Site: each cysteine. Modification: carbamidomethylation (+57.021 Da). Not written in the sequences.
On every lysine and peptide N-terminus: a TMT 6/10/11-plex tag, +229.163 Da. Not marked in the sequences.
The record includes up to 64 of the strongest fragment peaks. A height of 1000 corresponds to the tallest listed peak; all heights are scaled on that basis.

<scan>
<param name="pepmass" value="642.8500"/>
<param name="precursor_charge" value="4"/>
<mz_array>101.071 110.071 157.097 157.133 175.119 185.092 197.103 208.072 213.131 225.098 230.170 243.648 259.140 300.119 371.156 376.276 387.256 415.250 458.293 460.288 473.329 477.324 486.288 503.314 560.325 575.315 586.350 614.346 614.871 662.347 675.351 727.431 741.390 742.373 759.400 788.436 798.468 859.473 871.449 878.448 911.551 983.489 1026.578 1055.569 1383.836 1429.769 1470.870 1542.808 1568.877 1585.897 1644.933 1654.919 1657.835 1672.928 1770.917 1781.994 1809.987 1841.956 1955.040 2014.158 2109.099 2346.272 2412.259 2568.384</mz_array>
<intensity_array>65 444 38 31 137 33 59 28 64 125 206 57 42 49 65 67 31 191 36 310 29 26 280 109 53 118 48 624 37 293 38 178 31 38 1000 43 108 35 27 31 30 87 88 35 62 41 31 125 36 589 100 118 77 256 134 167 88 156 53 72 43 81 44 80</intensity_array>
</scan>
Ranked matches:
#1 GGAAQLALDKSDSHPSDALTR - very high
Monoisotopic mass: 2567.3709 Da
Backbone bonds with an ion: 16 of 20
Taxon: Homo sapiens
Termini: one end was not made by the enzyme
Stretches of unproven order: G1-A3, A18-T20
Explained peaks: 175.119 -> y1, 460.288 -> y4, 575.315 -> y5, 662.347 -> y6, 759.400 -> y7, 983.489 -> y9, 1542.808 -> y12, 1657.835 -> y13, 1770.917 -> y14, 1841.956 -> y15, 1955.040 -> y16, 415.250 -> b3, 486.288 -> b4, 614.346 -> b5, 727.431 -> b6, 798.468 -> b7, 911.551 -> b8, 1026.578 -> b9, 1383.836 -> b10, 1470.870 -> b11, 1585.897 -> b12, 1672.928 -> b13, 1809.987 -> b14, 2109.099 -> b17, 259.140 -> y2-NH3, 741.390 -> y7-H2O, 742.373 -> y7-NH3, 878.448 -> y8-H2O, 1568.877 -> b12-NH3, 1654.919 -> b13-H2O, 387.256 -> a3, 458.293 -> a4, 586.350 -> a5, 1644.933 -> a13, 1781.994 -> a14, 2568.384 -> precursor, 157.097 -> internal-PS-CO, 185.092 -> internal-PS, 197.103 -> internal-SH-CO, 225.098 -> internal-SH, 300.119 -> internal-PSD, 371.156 -> internal-PSDA, 560.325 -> internal-DKS, 675.351 -> internal-DKSD, 101.071 -> Q immonium, 110.071 -> H immonium, 230.170 -> intact tag

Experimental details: The sample derives from Homo sapiens. Recorded for this sample: material: esophageal biopsy; multiplexed: Barrett's esophagus, paired adjacent normal and non-Barrett's control biopsies. Protease: trypsin. For these measurements the instrument was Q Exactive HF-X. Processing: isotope clusters collapsed and converted to charge 1; other peaks left as measured.